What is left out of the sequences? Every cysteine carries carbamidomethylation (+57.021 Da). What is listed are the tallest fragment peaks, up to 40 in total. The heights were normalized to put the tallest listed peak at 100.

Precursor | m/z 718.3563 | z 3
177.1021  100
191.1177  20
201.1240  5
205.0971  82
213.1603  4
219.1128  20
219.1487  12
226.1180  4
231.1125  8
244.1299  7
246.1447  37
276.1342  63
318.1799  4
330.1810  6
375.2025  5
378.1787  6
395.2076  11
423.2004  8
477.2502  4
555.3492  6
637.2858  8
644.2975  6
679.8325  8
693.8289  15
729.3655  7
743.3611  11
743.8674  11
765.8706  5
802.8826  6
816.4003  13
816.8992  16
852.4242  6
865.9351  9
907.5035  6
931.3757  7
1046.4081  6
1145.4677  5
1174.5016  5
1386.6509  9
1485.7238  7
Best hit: GFAFVTFDDHDTVDKIVVQ (90%)
Mods: none
Molecular formula: C99H145N23O31
Calculated mass: 2152.0477 Da
Mass error: -0.3 ppm
Intensity explained: 70%
Backbone bonds with an ion: 6 of 18
Protein: Heterogeneous nuclear ribonucleoprotein A3 (HNRNPA3, P51991)
Termini: one end was not made by the enzyme
Peaks accounted for: 177.1021: a_2 | 191.1177: FA-CO internal | 201.1240: VT internal | 205.0971: b_2 | 213.1603: IV internal | 219.1128: FA internal | 244.1299: DK internal | 246.1447: y_2 | 276.1342: b_3 | 318.1799: AFV internal | 395.2076: a_4 | 423.2004: b_4 | 765.8706: y_13++ | 816.4003: y_14++ | 816.8992: y_14++ iso1 | 865.9351: y_15++

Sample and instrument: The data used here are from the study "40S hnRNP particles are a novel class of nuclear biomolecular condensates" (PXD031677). Organism of origin: Homo sapiens. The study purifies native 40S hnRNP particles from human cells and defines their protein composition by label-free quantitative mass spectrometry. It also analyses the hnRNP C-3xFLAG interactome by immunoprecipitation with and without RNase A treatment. enzyme=trypsin.